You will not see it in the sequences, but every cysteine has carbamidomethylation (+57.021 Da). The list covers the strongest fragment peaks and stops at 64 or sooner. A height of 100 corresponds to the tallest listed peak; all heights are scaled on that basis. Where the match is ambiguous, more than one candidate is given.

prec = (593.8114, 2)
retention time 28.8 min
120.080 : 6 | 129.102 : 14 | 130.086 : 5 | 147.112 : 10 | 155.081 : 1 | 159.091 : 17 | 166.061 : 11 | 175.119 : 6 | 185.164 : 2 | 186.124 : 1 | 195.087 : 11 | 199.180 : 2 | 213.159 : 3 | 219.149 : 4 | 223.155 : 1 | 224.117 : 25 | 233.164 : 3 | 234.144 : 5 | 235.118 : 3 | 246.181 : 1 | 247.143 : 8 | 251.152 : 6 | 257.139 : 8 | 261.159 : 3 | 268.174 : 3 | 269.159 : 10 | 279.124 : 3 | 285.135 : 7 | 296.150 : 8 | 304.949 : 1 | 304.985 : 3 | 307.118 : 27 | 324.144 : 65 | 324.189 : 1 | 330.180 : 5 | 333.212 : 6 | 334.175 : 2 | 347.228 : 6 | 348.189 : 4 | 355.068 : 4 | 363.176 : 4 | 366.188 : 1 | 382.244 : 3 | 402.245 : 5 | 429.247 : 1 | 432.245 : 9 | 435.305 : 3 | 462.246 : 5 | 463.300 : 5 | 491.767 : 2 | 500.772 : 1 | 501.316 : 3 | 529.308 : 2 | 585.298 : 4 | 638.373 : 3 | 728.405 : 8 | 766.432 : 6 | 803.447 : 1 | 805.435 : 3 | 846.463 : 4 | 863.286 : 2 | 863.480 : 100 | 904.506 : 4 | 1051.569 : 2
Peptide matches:
1. WHPGAHVGLGR (0.99)
PTMs: none; Molecular formula: C54H79N19O12; Calculated mass: 1185.6156 Da; Share of listed intensity explained: 50%; Backbone bonds with an ion: 7 of 10; Protein match: Large ribosomal subunit protein bL27m (Mrpl27, Q99N92); Species: Mus musculus; Precursor neutral mass: 1185.608 Da
Interpreted peaks:
m/z 155.081: int PG
m/z 159.091: Imm-W
m/z 175.119: y1
m/z 235.118: int HP
m/z 296.150: a2
m/z 324.144: b2
m/z 363.176: int HPGA
m/z 402.245: y4
m/z 432.245: y9++
m/z 462.246: int PGAHV
m/z 500.772: y10++
m/z 501.316: y5
m/z 585.298: parent-NH3++
m/z 638.373: y6
m/z 766.432: y8
m/z 846.463: y9-NH3
m/z 863.480: y9

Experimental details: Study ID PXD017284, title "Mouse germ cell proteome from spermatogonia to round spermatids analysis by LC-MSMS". The analysed material came from Mus musculus. The sample: material: male germ cells; fraction: fraction 5. Digestion was done with trypsin. The instrument was Q Exactive HF, and the fragmentation method was HCD.